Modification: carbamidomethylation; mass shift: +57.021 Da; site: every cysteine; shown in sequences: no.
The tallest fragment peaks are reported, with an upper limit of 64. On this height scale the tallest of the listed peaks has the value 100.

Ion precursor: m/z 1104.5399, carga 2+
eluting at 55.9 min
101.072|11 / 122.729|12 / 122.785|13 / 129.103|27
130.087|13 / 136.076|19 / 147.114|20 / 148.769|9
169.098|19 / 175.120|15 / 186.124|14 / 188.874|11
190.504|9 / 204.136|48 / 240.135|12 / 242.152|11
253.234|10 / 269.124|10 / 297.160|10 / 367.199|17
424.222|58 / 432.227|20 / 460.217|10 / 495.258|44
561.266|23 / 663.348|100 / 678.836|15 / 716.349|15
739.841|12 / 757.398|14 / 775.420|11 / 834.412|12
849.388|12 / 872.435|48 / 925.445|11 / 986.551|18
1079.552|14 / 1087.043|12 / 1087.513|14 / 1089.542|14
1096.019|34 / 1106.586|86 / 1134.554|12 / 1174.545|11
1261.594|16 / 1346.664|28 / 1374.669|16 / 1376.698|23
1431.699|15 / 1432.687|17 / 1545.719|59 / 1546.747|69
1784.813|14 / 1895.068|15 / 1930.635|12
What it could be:
  RPAPYTADTGGSSIGNPAAGYGK 99%
Modified residues: none | Formula: C95H146N28O33 | Calculated mass: 2207.0607 Da | Mass error: +2.1 ppm | Explained intensity: 57% | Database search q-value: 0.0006 | Protein's organism: Candida albicans | Residues the ladder does not order: R1-A7, T9-G11, P17-A18
Ion assignments: 147.114: y(1); 204.136: y(2); 367.199: y(3); 424.222: y(4); 495.258: y(5); 663.348: y(7); 834.412: y(9); 757.398: b(7); 872.435: b(8); 1087.513: b(11); 1174.545: b(12); 1261.594: b(13); 1374.669: b(14); 1431.699: b(15); 716.349: b(15)++; 1545.719: b(16); 129.103: y(1)-H2O; 130.087: y(1)-NH3; 186.124: y(2)-H2O; 678.836: b(14)-H2O++; 1096.019: p-NH3++; 169.098: internal PA; 240.135: internal PAA; 269.124: internal GNP; 297.160: internal PAAG; 460.217: internal PAAGY; 136.076: imm Y

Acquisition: The sample was sourced from Candida albicans. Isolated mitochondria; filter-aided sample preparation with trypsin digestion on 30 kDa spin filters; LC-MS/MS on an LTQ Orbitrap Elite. The sample: material: isolated mitochondria; extract: FASP trypsin digest. The protein sample was treated with trypsin for digestion. The measurements used LTQ Orbitrap Elite as the mass spectrometer and HCD for fragmentation.